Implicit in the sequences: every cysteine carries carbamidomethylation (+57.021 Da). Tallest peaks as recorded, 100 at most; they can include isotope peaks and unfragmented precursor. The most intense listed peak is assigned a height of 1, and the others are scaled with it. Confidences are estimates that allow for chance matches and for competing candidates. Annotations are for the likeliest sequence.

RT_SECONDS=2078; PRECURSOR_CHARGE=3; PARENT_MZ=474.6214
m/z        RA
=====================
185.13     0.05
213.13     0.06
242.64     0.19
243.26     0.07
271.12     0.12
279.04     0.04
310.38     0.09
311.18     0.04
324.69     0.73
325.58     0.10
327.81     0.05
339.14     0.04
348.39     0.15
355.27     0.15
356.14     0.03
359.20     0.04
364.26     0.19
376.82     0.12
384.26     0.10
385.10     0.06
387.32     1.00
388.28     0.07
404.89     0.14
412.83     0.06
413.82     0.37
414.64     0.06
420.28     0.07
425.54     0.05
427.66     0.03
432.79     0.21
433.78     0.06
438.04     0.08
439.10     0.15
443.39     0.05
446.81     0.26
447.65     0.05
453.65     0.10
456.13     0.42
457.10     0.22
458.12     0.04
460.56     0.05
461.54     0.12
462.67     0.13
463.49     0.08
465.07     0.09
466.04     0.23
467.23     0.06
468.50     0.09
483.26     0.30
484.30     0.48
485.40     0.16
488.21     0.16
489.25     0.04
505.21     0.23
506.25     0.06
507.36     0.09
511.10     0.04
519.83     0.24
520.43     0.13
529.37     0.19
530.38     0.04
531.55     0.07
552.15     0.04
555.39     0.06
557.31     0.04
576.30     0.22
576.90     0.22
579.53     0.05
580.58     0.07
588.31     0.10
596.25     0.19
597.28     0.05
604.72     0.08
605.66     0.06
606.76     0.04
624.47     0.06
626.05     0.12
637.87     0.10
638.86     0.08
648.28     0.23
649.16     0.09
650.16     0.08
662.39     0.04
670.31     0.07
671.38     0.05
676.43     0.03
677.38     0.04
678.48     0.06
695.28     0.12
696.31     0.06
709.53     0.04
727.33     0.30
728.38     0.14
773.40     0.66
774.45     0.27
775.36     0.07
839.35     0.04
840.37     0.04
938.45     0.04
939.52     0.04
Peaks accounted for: 387.32 y3 +LVR; 484.30 y4 +P; 555.39 y5 +A; 670.31 y6 +D; 727.33 y7 +G; 364.26 y7++; 413.82 y8++ +V; 519.83 y10++ +VL; 576.30 y11++ +L; 626.05 y12++ +V; 271.12 b3 +GNV; 384.26 b4 +L; 483.26 b5 +V; 596.25 b6 +L; 695.28 b7 +V; 348.39 b7++; 376.82 b8++ +G; 938.45 b10 +DA; 388.28 y3 iso1; 485.40 y4 iso1; 597.28 b6 iso1; 696.31 b7 iso1; 728.38 y7 iso1
Candidate sequences: {"GNVLVLVGDAPLVR": 0.99}
Modified residues: none
Chemical formula: C64H112N18O18
Precursor error: +1.5 ppm
Intensity explained: 36%
Bond coverage: 10 of 13
Measured neutral mass: 1420.842 Da
Residues whose order the peaks leave open: G1-N2, L12-R14

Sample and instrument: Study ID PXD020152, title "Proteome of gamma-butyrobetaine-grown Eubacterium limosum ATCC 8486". organism=Eubacterium limosum. Sample conditions: strain: ATCC 8486; genome: CP019962.1; material: cells; treatment: gamma-butyrobetaine as growth substrate; dose: 50 mM; medium: defined anaerobic low salt medium. Proteins were cut into peptides with trypsin. MS instrument: Orbitrap Fusion. The fragment scans are low resolution (about ±0.5 m/z).